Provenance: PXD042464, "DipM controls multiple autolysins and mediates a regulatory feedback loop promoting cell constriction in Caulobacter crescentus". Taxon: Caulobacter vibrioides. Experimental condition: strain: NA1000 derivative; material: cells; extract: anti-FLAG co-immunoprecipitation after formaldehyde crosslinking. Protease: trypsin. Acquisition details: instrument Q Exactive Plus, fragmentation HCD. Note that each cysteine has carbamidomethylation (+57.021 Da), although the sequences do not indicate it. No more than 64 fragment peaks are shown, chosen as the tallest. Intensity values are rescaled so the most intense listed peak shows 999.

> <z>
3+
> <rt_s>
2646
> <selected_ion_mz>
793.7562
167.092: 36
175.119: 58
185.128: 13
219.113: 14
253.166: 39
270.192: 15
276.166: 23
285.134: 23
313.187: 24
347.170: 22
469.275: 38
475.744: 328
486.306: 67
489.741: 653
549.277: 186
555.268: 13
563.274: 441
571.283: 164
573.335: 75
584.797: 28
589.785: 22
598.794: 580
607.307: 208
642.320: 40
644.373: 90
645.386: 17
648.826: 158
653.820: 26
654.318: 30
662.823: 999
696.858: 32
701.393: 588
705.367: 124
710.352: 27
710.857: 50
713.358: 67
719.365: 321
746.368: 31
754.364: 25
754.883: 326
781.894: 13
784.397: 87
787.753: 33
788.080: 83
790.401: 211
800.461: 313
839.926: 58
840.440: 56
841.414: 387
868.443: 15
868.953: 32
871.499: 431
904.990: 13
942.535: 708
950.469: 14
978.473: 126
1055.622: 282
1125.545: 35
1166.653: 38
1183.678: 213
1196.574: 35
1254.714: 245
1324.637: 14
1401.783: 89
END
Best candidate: LRDADAAAGHFAQIAAVGASPITR
Match probability: 0.99
Formula: C103H167N33O32
Calculated monoisotopic mass: 2378.2455 Da
Precursor mass error: +0.5 ppm
Explained intensity: 86%
Backbone bonds with an ion: 19 of 23
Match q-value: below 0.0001
From protein: Soluble lytic murein transglycosylase SdpA (sdpA, A0A0H3C7P1)
Location: 353-376
Measured neutral mass: 2378.247 Da
Residues the ladder does not order: L1-R2, D3-D5, P21-I22
Peaks accounted for:
y1	175.119
y2	276.166
y4	486.306
y5	573.335
y6	644.373
y7	701.393
y8	800.461
y9	871.499
y10	942.535
y11	1055.622
y12	1183.678
y13	1254.714
y14	1401.783
y19++	904.990
b2	270.192
b5	571.283
b6	642.320
b7	713.358
b8	784.397
b9	841.414
b10	978.473
b10++	489.741
b11	1125.545
b11++	563.274
b12	1196.574
b12++	598.794
b13	1324.637
b13++	662.823
b14++	719.365
b15++	754.883
b16++	790.401
b18++	868.443
y4-NH3	469.275
y12-NH3	1166.653
b2-NH3	253.166
b12-H2O++	589.785
b13-H2O++	653.820
b14-H2O++	710.352
b14-NH3++	710.857
b15-NH3++	746.368
b16-NH3++	781.894
parent-H2O+++	787.753
parent-NH3+++	788.080
internal IA	185.128
internal FA	219.113
internal HF	285.134
internal AQI	313.187
internal FAQ	347.170
b13-H2O++ isotope	654.318